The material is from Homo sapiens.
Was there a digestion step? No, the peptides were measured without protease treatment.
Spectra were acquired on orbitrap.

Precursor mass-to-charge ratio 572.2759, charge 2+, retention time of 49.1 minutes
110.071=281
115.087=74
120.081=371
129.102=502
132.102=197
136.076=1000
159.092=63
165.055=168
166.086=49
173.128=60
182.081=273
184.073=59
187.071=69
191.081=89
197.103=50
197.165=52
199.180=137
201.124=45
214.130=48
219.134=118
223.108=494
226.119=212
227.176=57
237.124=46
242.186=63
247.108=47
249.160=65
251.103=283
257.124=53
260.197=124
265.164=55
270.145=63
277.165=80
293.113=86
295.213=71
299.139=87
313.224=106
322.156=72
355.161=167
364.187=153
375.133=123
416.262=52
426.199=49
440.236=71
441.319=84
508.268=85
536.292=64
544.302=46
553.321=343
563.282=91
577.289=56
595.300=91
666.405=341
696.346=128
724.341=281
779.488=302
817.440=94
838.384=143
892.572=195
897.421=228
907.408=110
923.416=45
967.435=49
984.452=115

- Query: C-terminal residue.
  Leucine or isoleucine, written L/I.

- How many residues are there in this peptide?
  The peptide is 10 residues long.

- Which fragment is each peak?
  132.10 → y1 +L
219.13 → y2 +S
214.13 → b2 +GR
508.27 → b4 +FF
595.30 → b5 +S
724.34 → b6 +E
838.38 → b7 +N
201.12 → y2-H2O
197.10 → b2-NH3
577.29 → b5-H2O
907.41 → b8-H2O
696.35 → a6
120.08 → Imm-F

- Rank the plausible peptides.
  - GRFFSENSSL (very strong)
Probable second peptide in the scan: SYLIIHQRI, 2+, precursor 571.84. Ions: b2 251.10, b3 364.19, y3 416.26, y4 553.32, y5 666.41, y6 779.49, y7 892.57